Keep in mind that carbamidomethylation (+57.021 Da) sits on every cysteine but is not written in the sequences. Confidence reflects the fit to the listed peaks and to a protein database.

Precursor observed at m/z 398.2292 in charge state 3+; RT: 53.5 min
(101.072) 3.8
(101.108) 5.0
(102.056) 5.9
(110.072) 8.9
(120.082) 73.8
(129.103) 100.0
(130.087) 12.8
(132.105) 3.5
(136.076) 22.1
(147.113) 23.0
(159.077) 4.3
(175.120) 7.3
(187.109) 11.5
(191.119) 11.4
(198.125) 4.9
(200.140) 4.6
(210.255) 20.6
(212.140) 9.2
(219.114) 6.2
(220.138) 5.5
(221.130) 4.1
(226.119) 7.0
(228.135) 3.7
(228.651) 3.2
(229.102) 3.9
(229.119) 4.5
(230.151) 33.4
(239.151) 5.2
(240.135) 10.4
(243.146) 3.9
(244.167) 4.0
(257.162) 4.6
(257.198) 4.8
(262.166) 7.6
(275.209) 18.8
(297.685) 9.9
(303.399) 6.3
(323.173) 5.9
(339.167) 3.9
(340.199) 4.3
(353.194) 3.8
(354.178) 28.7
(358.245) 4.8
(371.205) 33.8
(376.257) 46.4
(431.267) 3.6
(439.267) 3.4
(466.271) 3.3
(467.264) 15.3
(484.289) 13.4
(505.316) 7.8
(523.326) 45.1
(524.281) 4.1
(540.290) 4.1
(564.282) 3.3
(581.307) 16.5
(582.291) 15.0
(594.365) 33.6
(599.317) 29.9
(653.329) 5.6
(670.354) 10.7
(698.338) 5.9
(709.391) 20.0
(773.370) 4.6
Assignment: KQNLDAFTKK (99%)
Molecular formula: C53H89N15O16
Share of listed intensity explained: 80%
Protein's organism: Drosophila melanogaster
Measured neutral mass: 1191.666 Da
Residues the ladder does not order: K1-Q2
Assignments:
(101.072) 3.8 <immonium Q>
(101.108) 5.0 <a1>
(102.056) 5.9 <?>
(110.072) 8.9 <?>
(120.082) 73.8 <immonium F>
(129.103) 100.0 <y1-18>
(130.087) 12.8 <y1-17>
(132.105) 3.5 <?>
(136.076) 22.1 <?>
(147.113) 23.0 <y1>
(159.077) 4.3 <?>
(175.120) 7.3 <?>
(187.109) 11.5 <?>
(191.119) 11.4 <internal-AF-28>
(198.125) 4.9 <?>
(200.140) 4.6 <internal-NL-28>
(210.255) 20.6 <?>
(212.140) 9.2 <internal-TK-18>
(219.114) 6.2 <internal-AF>
(220.138) 5.5 <?>
(221.130) 4.1 <?>
(226.119) 7.0 <?>
(228.135) 3.7 <internal-NL>
(228.651) 3.2 <?>
(229.102) 3.9 <?>
(229.119) 4.5 <internal-LD>
(230.151) 33.4 <internal-TK>
(239.151) 5.2 <b2-18>
(240.135) 10.4 <b2-17>
(243.146) 3.9 <?>
(244.167) 4.0 <?>
(257.162) 4.6 <b2>
(257.198) 4.8 <y2-18>
(262.166) 7.6 <y4^2+>
(275.209) 18.8 <y2>
(297.685) 9.9 <y5^2+>
(303.399) 6.3 <?>
(323.173) 5.9 <?>
(339.167) 3.9 <?>
(340.199) 4.3 <?>
(353.194) 3.8 <b3-18>
(354.178) 28.7 <b3-17>
(358.245) 4.8 <y3-18>
(371.205) 33.8 <b3>
(376.257) 46.4 <y3>
(431.267) 3.6 <?>
(439.267) 3.4 <?>
(466.271) 3.3 <?>
(467.264) 15.3 <b4-17>
(484.289) 13.4 <b4>
(505.316) 7.8 <y4-18>
(523.326) 45.1 <y4>
(524.281) 4.1 <y9-17^2+>
(540.290) 4.1 <?>
(564.282) 3.3 <?>
(581.307) 16.5 <b5-18>
(582.291) 15.0 <b5-17>
(594.365) 33.6 <y5>
(599.317) 29.9 <b5>
(653.329) 5.6 <b6-17>
(670.354) 10.7 <b6>
(698.338) 5.9 <?>
(709.391) 20.0 <y6>
(773.370) 4.6 <?>

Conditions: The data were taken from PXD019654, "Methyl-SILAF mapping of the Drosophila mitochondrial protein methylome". Organism(s): Drosophila melanogaster. Enzymatic digestion was performed using trypsin. Ions fragmented via HCD.